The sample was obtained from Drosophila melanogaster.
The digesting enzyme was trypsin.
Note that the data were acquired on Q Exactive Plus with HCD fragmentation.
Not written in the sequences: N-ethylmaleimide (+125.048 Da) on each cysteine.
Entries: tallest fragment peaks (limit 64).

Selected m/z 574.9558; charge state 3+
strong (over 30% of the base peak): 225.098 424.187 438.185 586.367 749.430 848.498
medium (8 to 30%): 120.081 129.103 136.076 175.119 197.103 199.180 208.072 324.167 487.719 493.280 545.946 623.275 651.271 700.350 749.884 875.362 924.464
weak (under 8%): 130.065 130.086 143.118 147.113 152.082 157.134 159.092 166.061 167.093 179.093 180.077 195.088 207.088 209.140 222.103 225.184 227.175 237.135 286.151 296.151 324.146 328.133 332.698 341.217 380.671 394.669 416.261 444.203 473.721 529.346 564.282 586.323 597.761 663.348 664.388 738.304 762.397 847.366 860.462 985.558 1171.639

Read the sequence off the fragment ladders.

Precursor m/z 574.9558 at 3+ works out to 1721.846 Da neutral mass.

With water plus a proton (19.018) as the starting point, the y ladder from the C-terminus reads:
y1 175.119: +156.101 = R
y3 416.261: +241.142 = a gap (could be L/I + Q, in either order)
y4 529.346: +113.085 = L/I
y5 586.367: +57.021 = G
y6 749.430: +163.063 = Y
y7 848.498: +99.068 = V
y8 985.558: +137.060 = H
y9 1171.639: +186.081 = W
End of the y ladder to MH+: 551.21 = a gap, not read here

b series, N-terminal residue first, counted from a proton (1.007):
b2 225.098: +224.091 = a gap (could be H + S, in either order)
b3 324.167: +99.069 = V
b5 738.304: +414.137 = a gap (could be C(+125.05) + W, in either order)
b6 875.362: +137.058 = H

Between the cleavages of b 324.167 and y 1171.639, by the precursor mass: 228.05 = C(+125.05)

What the steps support is <gap 224.091>VCWHVYGL<gap 241.142>R; they leave the rest open. L = Leu or Ile.

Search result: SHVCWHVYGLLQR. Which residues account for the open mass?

224.091 = SH (calculated 224.091)
241.142 = LQ (calculated 241.143)
The whole peptide comes to 1721.846 Da, against 1721.846 measured.

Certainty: 99%
What each peak is:
- y1, 175.119
- y3, 416.261
- y4, 529.346
- y5, 586.367
- y6, 749.430
- y7, 848.498
- y8, 985.558
- y8^2+, 493.280
- y9, 1171.639
- y9^2+, 586.323
- y10^2+, 700.350
- y11^2+, 749.884
- y12^3+, 545.946
- b2, 225.098
- b3, 324.167
- b5, 738.304
- b6, 875.362
- b6^2+, 438.185
- b7^2+, 487.719
- b9^2+, 597.761
- y2-NH3, 286.151
- b2-H2O, 207.088
- a2, 197.103
- a6, 847.366
- LL-CO internal, 199.180
- HV-CO internal, 209.140
- LL internal, 227.175
- HV internal, 237.135
- WH-CO internal, 296.151
- WH internal, 324.146
- VC internal, 328.133
- HVCW internal, 651.271
- Imm-Y, 136.076
- Imm-W, 159.092